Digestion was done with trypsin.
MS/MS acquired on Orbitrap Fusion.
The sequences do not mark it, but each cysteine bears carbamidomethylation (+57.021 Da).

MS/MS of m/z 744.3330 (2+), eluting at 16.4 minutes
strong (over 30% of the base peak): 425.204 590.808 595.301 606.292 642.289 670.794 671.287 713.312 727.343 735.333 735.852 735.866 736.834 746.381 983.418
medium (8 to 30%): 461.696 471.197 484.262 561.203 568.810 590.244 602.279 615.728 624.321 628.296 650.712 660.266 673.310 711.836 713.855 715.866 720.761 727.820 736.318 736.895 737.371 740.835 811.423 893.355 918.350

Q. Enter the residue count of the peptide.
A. Residues: 14.

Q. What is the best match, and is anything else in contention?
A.
1) FGGKDTDGDGIYDK | 99%

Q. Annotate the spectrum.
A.
425.204	y3
595.301	y5
606.292	b6
642.289	y12++
670.794	y13++
671.287	b13++
735.333	precursor-H2O++
893.355	b9
983.418	y9

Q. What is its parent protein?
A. Outer membrane porin F (oprF_1, A0AAC9CZF7, Flavobacterium anhuiense), residues 216 to 229; it is shared, with other genes numbering 2.

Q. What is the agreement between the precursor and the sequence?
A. We calculate m/z 744.3361, so the error is -4.1 ppm.

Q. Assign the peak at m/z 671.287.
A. m/z 671.287 is labelled b13++, which refers to the first 13 residues (FGGKDTDGDGIYD), charge 2+.

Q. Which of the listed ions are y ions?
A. y3, y5, y9, y12 and y13.